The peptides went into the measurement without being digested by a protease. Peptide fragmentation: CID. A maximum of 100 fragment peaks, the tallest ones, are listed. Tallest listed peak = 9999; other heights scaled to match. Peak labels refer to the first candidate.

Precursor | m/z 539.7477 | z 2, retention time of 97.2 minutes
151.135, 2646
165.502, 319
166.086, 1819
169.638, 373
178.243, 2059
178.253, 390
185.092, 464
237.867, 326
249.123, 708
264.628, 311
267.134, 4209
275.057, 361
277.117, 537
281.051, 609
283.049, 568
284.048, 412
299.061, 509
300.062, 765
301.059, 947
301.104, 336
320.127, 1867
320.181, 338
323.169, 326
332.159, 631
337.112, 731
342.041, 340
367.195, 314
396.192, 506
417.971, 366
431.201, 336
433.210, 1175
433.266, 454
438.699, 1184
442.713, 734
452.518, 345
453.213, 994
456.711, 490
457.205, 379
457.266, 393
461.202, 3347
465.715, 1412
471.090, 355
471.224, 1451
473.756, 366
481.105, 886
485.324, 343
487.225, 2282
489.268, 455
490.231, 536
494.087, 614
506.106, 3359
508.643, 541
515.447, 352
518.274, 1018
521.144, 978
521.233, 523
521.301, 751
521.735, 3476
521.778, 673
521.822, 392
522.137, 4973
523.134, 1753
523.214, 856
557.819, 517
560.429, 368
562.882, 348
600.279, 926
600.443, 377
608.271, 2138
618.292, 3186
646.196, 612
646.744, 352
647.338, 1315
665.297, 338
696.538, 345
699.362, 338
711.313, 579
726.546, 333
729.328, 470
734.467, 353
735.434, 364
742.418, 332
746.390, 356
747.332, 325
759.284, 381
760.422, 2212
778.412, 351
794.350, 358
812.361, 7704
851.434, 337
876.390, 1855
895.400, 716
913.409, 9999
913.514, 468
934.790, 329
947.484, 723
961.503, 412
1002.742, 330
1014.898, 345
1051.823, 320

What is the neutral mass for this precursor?
1077.481 Da, found by subtracting 1.00728 from the m/z and multiplying the difference by 2.

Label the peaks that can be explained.
166.086 y1+
267.134 y2+
471.224 y4+
618.292 y5+
747.332 y6+
185.092 b2+
332.159 b3+
461.202 b4+
608.271 b5+
665.297 b6+
812.361 b7+
913.409 b8+
249.123 y2-H2O+
396.192 y3-H2O+
453.213 y4-H2O+
600.279 y5-H2O+
729.328 y6-H2O+
876.390 y7-H2O+
794.350 b7-H2O+
895.400 b8-H2O+
433.210 a4+
277.117 int. FE

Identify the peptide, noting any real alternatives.
SPFEFGFTF
Certainty: near certain, 99%

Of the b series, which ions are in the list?
b2, b3, b4, b5, b6, b7 and b8.

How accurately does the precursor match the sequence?
Taking 539.7477 as the calculated m/z, the error equals +0.1 ppm.